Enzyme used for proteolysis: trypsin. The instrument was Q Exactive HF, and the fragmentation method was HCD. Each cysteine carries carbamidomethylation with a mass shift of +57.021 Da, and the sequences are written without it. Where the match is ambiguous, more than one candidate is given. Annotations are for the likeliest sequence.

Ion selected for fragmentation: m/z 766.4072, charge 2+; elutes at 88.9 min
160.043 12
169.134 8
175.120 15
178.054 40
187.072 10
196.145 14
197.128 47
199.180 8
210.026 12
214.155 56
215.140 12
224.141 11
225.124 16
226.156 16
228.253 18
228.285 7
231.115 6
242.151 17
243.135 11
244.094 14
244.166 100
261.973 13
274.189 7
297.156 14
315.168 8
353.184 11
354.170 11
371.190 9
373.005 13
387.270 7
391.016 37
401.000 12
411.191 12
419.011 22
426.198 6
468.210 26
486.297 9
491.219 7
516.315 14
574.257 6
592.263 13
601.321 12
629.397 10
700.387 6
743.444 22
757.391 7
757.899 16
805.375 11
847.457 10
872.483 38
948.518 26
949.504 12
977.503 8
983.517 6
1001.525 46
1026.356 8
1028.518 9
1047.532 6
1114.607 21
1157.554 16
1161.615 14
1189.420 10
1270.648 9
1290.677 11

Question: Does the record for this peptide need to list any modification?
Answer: None to report.

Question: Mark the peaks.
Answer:
  214.155 a2
  224.141 b2-H2O
  225.124 b2-NH3
  226.156 y2-H2O
  242.151 b2
  244.094 EGG internal
  244.166 y2
  315.168 GGVT internal
  353.184 b3-H2O
  354.170 b3-NH3
  371.190 b3
  411.191 b4-NH3
  468.210 b5-NH3
  486.297 y4
  491.219 FVDE internal
  601.321 y5
  700.387 y6
  757.391 precursor-H2O²⁺
  757.899 precursor-NH3²⁺
  847.457 y7
  948.518 y8
  1028.518 b10-H2O
  1157.554 b11-H2O
  1161.615 y11
  1270.648 b12-H2O
  1290.677 y12

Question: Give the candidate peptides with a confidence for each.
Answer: QLEGGVTFVDEIPK (confident, 99%)

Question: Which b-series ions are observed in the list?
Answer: b2 and b3.

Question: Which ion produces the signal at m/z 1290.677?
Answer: What appears at m/z 1290.677 is y12, namely the last 12 residues (EGGVTFVDEIPK), charge 1+.

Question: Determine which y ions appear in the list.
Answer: y2, y4, y5, y6, y7, y8, y11 and y12.

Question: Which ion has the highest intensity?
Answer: Peak at m/z 244.166, assigned y2: the last 2 residues (PK), charge 1+.